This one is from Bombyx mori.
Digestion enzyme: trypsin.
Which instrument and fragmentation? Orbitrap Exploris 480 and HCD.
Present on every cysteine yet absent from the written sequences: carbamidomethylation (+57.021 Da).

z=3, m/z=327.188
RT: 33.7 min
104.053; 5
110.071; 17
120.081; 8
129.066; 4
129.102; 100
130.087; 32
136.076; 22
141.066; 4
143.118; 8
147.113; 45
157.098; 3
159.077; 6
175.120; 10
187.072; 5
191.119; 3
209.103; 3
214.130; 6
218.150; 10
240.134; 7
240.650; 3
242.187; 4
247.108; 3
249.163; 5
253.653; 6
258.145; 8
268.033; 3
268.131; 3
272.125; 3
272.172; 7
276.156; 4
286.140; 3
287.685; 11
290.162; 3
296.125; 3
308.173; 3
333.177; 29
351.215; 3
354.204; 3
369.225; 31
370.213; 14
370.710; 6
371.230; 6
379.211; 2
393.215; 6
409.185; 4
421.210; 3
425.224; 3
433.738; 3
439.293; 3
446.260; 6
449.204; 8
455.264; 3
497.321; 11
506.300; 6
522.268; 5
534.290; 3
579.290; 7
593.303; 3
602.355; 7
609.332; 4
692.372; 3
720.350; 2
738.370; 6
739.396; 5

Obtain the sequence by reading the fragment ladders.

The 3+ precursor ion, m/z 327.188, has neutral mass 978.542 Da.

Start at 19.018 (water plus a proton) and follow the y series from the C-terminus:
y1 147.113: +128.095 = K
y2 276.156: +129.043 = E
y3 333.177: +57.021 = G
y4 446.260: +113.083 = L/I
y5 609.332: +163.072 = Y
y6 738.370: +129.038 = E
Gap between the last y ion and the whole peptide (MH+): 241.18 = perhaps K + L/I (order unknown)

Series: b; read from: N-terminus; start: a proton (1.007):
b2 242.187: +241.180 = perhaps K + L/I (order unknown)
b3 371.230: +129.043 = E
b4 534.290: +163.060 = Y

The steps fix <241.180>EYLGEK, where a mass stands for residues that they leave open. L stands for leucine or isoleucine, which have the same mass.

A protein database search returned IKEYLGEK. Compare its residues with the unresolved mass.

241.180: IK, 241.179 by calculation
Peptide mass: 978.539 Da (calculated).

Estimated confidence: very strong, 99%
Labelled peaks:
129.102 → y1-H2O
130.087 → y1-NH3
136.076 → immonium Y
147.113 → y1
242.187 → b2
258.145 → y2-H2O
276.156 → y2
333.177 → y3
354.204 → b3-NH3
371.230 → b3
421.210 → int KEY
425.224 → y7-NH3²⁺
433.738 → y7²⁺
446.260 → y4
506.300 → a4
534.290 → b4
609.332 → y5
720.350 → y6-H2O
738.370 → y6